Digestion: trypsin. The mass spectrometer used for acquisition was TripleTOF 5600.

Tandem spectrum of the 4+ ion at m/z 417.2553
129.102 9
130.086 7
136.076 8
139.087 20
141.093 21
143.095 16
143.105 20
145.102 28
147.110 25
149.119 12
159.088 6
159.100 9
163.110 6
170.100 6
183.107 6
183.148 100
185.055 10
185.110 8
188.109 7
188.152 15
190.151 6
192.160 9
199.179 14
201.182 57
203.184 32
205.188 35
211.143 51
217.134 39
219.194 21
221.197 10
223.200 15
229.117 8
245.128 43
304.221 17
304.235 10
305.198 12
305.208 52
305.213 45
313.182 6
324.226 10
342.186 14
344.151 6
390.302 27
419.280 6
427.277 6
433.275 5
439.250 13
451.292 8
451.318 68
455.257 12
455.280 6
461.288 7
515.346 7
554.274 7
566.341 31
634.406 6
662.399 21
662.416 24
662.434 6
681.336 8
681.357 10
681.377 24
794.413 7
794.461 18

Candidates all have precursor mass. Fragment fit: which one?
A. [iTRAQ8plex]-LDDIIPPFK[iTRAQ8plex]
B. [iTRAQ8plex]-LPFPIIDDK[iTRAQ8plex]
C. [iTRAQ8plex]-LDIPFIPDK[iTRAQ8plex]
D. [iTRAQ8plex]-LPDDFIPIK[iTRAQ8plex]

The answer is B, [iTRAQ8plex]-LPFPIIDDK[iTRAQ8plex].

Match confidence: 0.99
Fragment matches:
305.213: cleaved tag
390.302: a1
451.318: y1
515.346: b2
566.341: y2
662.416: b3
681.377: y3
794.461: y4